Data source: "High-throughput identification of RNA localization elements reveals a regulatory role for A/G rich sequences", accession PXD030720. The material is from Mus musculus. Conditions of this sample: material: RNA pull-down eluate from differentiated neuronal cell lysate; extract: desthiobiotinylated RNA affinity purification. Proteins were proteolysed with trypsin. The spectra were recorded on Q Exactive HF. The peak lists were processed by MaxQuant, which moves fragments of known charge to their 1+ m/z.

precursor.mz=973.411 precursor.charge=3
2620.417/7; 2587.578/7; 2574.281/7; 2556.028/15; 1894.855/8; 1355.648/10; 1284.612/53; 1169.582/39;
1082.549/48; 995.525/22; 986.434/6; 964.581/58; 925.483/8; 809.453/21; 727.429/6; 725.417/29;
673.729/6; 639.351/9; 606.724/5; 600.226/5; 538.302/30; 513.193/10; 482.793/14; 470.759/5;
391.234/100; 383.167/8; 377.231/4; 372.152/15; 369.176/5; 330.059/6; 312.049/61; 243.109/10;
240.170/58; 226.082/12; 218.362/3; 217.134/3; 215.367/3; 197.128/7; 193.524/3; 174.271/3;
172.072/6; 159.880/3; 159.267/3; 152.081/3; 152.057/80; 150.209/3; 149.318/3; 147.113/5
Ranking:
1) NGAESASEGEGGDGNSGSADSSADGLTFPFK - 0.90
Modified residues: none
Molecular formula: C118H176N34O53
Intensity explained: 47%
From protein: Eukaryotic translation initiation factor 4 gamma 3 (Eif4g3, Q80XI3)
Protein's organism: Mus musculus
Neutral mass: 2917.211 Da
Fragment matches: 147.113 = y1; 172.072 = b2; 226.082 = b3-NH3; 243.109 = b3; 372.152 = b4; 391.234 = y3; 513.193 = b6-NH3; 538.302 = y4; 600.226 = b7-NH3; 639.351 = y5; 809.453 = y7; 995.525 = y9; 1082.549 = y10; 1169.582 = y11; 1284.612 = y12; 1355.648 = y13